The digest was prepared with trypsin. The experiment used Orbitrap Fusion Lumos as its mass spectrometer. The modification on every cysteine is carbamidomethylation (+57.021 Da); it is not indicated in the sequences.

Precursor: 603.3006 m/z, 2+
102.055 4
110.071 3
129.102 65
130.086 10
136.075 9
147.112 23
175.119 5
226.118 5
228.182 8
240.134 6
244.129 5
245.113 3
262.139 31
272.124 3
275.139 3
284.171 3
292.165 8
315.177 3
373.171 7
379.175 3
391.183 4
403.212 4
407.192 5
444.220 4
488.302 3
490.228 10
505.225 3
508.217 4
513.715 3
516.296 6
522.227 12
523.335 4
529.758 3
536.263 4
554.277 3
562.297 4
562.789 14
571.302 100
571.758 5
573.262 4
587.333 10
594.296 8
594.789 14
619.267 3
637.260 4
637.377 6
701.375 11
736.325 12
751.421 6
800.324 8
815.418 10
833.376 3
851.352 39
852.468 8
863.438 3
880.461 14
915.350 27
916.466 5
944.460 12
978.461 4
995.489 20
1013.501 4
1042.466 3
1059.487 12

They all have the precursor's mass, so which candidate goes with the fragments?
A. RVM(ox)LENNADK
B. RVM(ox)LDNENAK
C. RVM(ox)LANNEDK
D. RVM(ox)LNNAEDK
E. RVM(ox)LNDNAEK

C, peptide RVM(ox)LANNEDK. The matched b and y ions number 6 for A, 4 for B, 12 for C, 8 for D and 4 for E.

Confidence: high
Assignments: 102.055 [immonium E]; 129.102 [y1-H2O]; 130.086 [y1-NH3]; 147.112 [y1]; 228.182 [a2]; 244.129 [y2-H2O]; 245.113 [y2-NH3]; 262.139 [y2]; 373.171 [y3-H2O]; 391.183 [y3]; 403.212 [b3]; 488.302 [a4]; 505.225 [y4]; 516.296 [b4]; 523.335 [b5-CH4SO]; 571.302 [p-CH4SO^2]; 587.333 [b5]; 594.296 [p-H2O^2]; 594.789 [p-NH3^2]; 619.267 [y5]; 637.377 [b6-CH4SO]; 701.375 [b6]; 751.421 [b7-CH4SO]; 815.418 [b7]; 880.461 [b8-CH4SO]; 916.466 [a8]; 944.460 [b8]; 995.489 [b9-CH4SO]; 1042.466 [b9-NH3]; 1059.487 [b9]
Probable second peptide in the scan: YKDYEEGM(ox)R (2+), giving 175.119 [y1]; 292.165 [b2]; 379.175 [y3]; 407.192 [b3]; 508.217 [y4]; 637.260 [y5]; 800.324 [y6]; 915.350 [y7]